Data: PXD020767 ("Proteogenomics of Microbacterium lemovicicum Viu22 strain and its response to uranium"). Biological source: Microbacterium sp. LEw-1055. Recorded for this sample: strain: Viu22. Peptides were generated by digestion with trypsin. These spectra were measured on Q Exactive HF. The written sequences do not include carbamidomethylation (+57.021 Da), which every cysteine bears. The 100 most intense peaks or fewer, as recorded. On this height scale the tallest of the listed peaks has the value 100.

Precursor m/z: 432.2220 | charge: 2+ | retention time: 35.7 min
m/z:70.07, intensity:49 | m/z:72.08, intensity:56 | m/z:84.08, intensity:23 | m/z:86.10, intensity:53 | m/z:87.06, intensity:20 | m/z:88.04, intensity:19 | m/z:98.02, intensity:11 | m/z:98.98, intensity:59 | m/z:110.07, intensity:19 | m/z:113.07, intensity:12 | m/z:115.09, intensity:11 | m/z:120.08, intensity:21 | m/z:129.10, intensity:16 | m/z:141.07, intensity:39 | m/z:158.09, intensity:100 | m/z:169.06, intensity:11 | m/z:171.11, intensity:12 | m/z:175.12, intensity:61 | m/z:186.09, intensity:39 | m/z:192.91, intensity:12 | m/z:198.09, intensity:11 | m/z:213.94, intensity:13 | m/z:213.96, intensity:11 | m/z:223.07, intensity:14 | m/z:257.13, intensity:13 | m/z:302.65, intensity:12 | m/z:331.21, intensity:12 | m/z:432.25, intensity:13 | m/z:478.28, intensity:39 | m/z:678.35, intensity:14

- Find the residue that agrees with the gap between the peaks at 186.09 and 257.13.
  The gap comes to 71.04. The residue that fits is alanine (A), residue mass 71.04.

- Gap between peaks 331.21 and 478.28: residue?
  A gap of 147.07 fits phenylalanine (F), residue mass 147.07.

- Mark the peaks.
  158.09 a(2); 175.12 y(1); 72.08 V immonium; 186.09 b(2); 478.28 y(4); 120.08 F immonium; 87.06 a(1); 678.35 y(6); 257.13 b(3); 331.21 y(3); 169.06 b(2)-NH3

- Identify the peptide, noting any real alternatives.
  NAAEFGVR
P(correct): 0.99

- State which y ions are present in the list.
  y1, y3, y4 and y6.

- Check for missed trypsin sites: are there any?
  No missed sites.

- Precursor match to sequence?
  Error in ppm: -0.3 (calculated m/z 432.2221).

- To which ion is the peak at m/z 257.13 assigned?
  Peak at m/z 257.13, assigned b(3): the first 3 residues (NAA), charge 1+.